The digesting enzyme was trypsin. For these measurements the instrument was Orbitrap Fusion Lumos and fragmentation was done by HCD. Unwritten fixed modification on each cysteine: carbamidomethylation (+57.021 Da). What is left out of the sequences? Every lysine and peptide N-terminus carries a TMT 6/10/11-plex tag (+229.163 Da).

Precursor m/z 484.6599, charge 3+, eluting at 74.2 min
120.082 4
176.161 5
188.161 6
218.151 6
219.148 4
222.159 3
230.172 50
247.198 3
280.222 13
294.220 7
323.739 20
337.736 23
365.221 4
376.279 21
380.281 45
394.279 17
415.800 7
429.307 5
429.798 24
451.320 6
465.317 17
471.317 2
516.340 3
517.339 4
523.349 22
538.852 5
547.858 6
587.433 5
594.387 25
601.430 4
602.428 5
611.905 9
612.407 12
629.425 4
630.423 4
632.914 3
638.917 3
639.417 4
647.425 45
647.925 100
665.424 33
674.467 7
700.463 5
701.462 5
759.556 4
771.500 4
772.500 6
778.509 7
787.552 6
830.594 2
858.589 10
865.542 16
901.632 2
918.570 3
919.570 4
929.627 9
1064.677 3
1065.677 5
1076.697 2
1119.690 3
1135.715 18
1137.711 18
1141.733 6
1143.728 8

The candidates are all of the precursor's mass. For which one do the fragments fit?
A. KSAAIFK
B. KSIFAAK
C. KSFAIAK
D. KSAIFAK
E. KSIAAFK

Choice E (KSIAAFK). Counting the matched b and y ions gives 12 for A, 12 for B, 9 for C, 12 for D and 18 for E.

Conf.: almost certain
Ions assigned:
immonium F	120.082
intact tag	230.172
b1²⁺	294.220
b2²⁺	337.736
y1	376.279
b3²⁺	394.279
b4²⁺	429.798
b5²⁺	465.317
y2	523.349
b6²⁺	538.852
b1	587.433
y3	594.387
y4	665.424
b2	674.467
a3	759.556
y5	778.509
b3	787.552
a4	830.594
b4	858.589
y6	865.542
a5	901.632
b5	929.627
b6	1076.697